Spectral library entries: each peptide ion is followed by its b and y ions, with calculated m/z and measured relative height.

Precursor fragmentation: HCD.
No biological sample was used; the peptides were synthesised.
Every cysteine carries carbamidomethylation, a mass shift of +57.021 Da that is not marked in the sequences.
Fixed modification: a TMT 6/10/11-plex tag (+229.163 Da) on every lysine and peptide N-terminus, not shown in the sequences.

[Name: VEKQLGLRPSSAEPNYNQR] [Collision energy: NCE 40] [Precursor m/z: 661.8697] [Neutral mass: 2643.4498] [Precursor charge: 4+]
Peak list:
mz=175.119 | relInt=45 | annotation=y1
mz=303.178 | relInt=8 | annotation=y2
mz=329.239 | relInt=13 | annotation=b1
mz=396.193 | relInt=10 | annotation=y6++
mz=408.273 | relInt=10 | annotation=b3++
mz=417.220 | relInt=10 | annotation=y3
mz=461.634 | relInt=11 | annotation=b8+++
mz=472.302 | relInt=24 | annotation=b4++
mz=522.996 | relInt=2 | annotation=b10+++
mz=528.845 | relInt=17 | annotation=b5++
mz=552.007 | relInt=7 | annotation=b11+++
mz=557.355 | relInt=38 | annotation=b6++
mz=575.686 | relInt=11 | annotation=b12+++
mz=580.284 | relInt=15 | annotation=y4
mz=613.897 | relInt=21 | annotation=b7++
mz=618.700 | relInt=52 | annotation=b13+++
mz=631.792 | relInt=1 | annotation=y11++
mz=651.051 | relInt=12 | annotation=b14+++
mz=689.065 | relInt=28 | annotation=b15+++
mz=691.948 | relInt=5 | annotation=b8++
mz=694.327 | relInt=18 | annotation=y5
mz=709.842 | relInt=1 | annotation=y12++
mz=729.733 | relInt=7 | annotation=y17+++
mz=743.419 | relInt=3 | annotation=b16+++
mz=772.747 | relInt=8 | annotation=y18+++
mz=781.434 | relInt=3 | annotation=b17+++
mz=791.379 | relInt=100 | annotation=y6
mz=794.895 | relInt=6 | annotation=y14++
mz=824.120 | relInt=15 | annotation=b18+++
mz=827.506 | relInt=4 | annotation=b11++
mz=851.437 | relInt=5 | annotation=y15++
mz=863.025 | relInt=5 | annotation=b12++
mz=915.466 | relInt=5 | annotation=y16++
mz=920.422 | relInt=9 | annotation=y7
mz=927.546 | relInt=24 | annotation=b13++
mz=991.459 | relInt=10 | annotation=y8
mz=1033.094 | relInt=15 | annotation=b15++
mz=1056.682 | relInt=2 | annotation=b5
mz=1078.491 | relInt=9 | annotation=y9
mz=1094.095 | relInt=4 | annotation=y17++
mz=1158.617 | relInt=8 | annotation=y18++
mz=1262.576 | relInt=38 | annotation=y11
$$$$

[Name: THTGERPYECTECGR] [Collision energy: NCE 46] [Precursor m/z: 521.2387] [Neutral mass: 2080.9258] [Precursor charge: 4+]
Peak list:
mz=175.119 | relInt=67 | annotation=y1
mz=232.140 | relInt=39 | annotation=y2
mz=234.642 | relInt=29 | annotation=b2++
mz=285.166 | relInt=9 | annotation=b3++
mz=331.218 | relInt=79 | annotation=b1
mz=392.171 | relInt=100 | annotation=y3
mz=456.248 | relInt=18 | annotation=b6++
mz=468.277 | relInt=43 | annotation=b2
mz=504.775 | relInt=7 | annotation=b7++
mz=521.214 | relInt=59 | annotation=y4
mz=569.324 | relInt=7 | annotation=b3
mz=586.307 | relInt=12 | annotation=b8++
mz=622.261 | relInt=44 | annotation=y5
mz=626.346 | relInt=7 | annotation=b4
mz=650.828 | relInt=14 | annotation=b9++
mz=755.389 | relInt=12 | annotation=b5
mz=782.292 | relInt=22 | annotation=y6
mz=807.835 | relInt=10 | annotation=y13++
mz=911.335 | relInt=13 | annotation=y7
mz=1171.451 | relInt=25 | annotation=y9
$$$$

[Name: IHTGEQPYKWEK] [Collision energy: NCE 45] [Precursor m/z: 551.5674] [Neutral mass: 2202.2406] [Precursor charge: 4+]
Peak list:
mz=240.660 | relInt=43 | annotation=b2++
mz=291.184 | relInt=17 | annotation=b3++
mz=319.695 | relInt=25 | annotation=b4++
mz=343.254 | relInt=100 | annotation=b1
mz=376.276 | relInt=38 | annotation=y1
mz=384.216 | relInt=16 | annotation=b5++
mz=448.245 | relInt=6 | annotation=b6++
mz=480.313 | relInt=61 | annotation=b2
mz=505.318 | relInt=28 | annotation=y2
mz=524.831 | relInt=17 | annotation=y4++
mz=581.361 | relInt=10 | annotation=b3
mz=606.363 | relInt=17 | annotation=y5++
mz=638.382 | relInt=14 | annotation=b4
mz=654.889 | relInt=34 | annotation=y6++
mz=691.398 | relInt=34 | annotation=y3
mz=767.425 | relInt=23 | annotation=b5
mz=895.484 | relInt=5 | annotation=b6
mz=1048.656 | relInt=2 | annotation=y4
$$$$

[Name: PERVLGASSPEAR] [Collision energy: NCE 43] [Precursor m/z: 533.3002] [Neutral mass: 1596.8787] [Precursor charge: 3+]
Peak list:
mz=175.119 | relInt=61 | annotation=y1
mz=236.629 | relInt=8 | annotation=y4++
mz=246.156 | relInt=100 | annotation=y2
mz=306.687 | relInt=22 | annotation=b3++
mz=356.221 | relInt=2 | annotation=b4++
mz=375.199 | relInt=4 | annotation=y3
mz=412.763 | relInt=2 | annotation=b5++
mz=441.274 | relInt=5 | annotation=b6++
mz=456.266 | relInt=16 | annotation=b2
mz=472.251 | relInt=19 | annotation=y4
mz=476.793 | relInt=8 | annotation=b7++
mz=520.309 | relInt=15 | annotation=b8++
mz=559.283 | relInt=9 | annotation=y5
mz=563.825 | relInt=27 | annotation=b9++
mz=571.817 | relInt=6 | annotation=y11++
mz=612.367 | relInt=4 | annotation=b3
mz=636.339 | relInt=1 | annotation=y12++
mz=646.315 | relInt=14 | annotation=y6
mz=676.872 | relInt=13 | annotation=b11++
mz=712.391 | relInt=8 | annotation=b12++
mz=717.353 | relInt=7 | annotation=y7
mz=774.374 | relInt=28 | annotation=y8
mz=881.541 | relInt=1 | annotation=b6
mz=887.458 | relInt=12 | annotation=y9
mz=986.527 | relInt=6 | annotation=y10
mz=1039.610 | relInt=1 | annotation=b8
mz=1126.642 | relInt=2 | annotation=b9
$$$$

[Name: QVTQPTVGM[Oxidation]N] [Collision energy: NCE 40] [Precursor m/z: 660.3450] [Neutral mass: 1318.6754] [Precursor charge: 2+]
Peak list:
mz=133.061 | relInt=10 | annotation=y1
mz=280.096 | relInt=20 | annotation=y2
mz=337.118 | relInt=13 | annotation=y3
mz=358.229 | relInt=60 | annotation=b1
mz=436.186 | relInt=3 | annotation=y4
mz=457.297 | relInt=51 | annotation=b2
mz=558.345 | relInt=51 | annotation=b3
mz=634.286 | relInt=3 | annotation=y6
mz=686.403 | relInt=100 | annotation=b4
mz=783.456 | relInt=4 | annotation=b5
mz=884.504 | relInt=17 | annotation=b6
mz=983.572 | relInt=2 | annotation=b7
mz=1040.594 | relInt=2 | annotation=b8
$$$$

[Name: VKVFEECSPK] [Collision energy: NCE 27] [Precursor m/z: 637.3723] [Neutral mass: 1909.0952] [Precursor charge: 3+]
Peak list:
mz=237.168 | relInt=12 | annotation=y2++
mz=280.684 | relInt=5 | annotation=y3++
mz=329.239 | relInt=12 | annotation=b1
mz=343.752 | relInt=17 | annotation=b2++
mz=360.699 | relInt=4 | annotation=y4++
mz=376.276 | relInt=17 | annotation=y1
mz=393.286 | relInt=38 | annotation=b3++
mz=466.820 | relInt=51 | annotation=b4++
mz=473.328 | relInt=100 | annotation=y2
mz=531.342 | relInt=87 | annotation=b5++
mz=560.361 | relInt=44 | annotation=y3
mz=595.863 | relInt=95 | annotation=b6++
mz=675.878 | relInt=80 | annotation=b7++
mz=719.394 | relInt=80 | annotation=b8++
mz=720.391 | relInt=62 | annotation=y4
mz=791.439 | relInt=25 | annotation=y9++
mz=849.434 | relInt=25 | annotation=y5
mz=932.633 | relInt=4 | annotation=b4
mz=978.476 | relInt=12 | annotation=y6
mz=1061.676 | relInt=4 | annotation=b5
mz=1125.545 | relInt=8 | annotation=y7
mz=1190.719 | relInt=3 | annotation=b6
mz=1224.613 | relInt=4 | annotation=y8
$$$$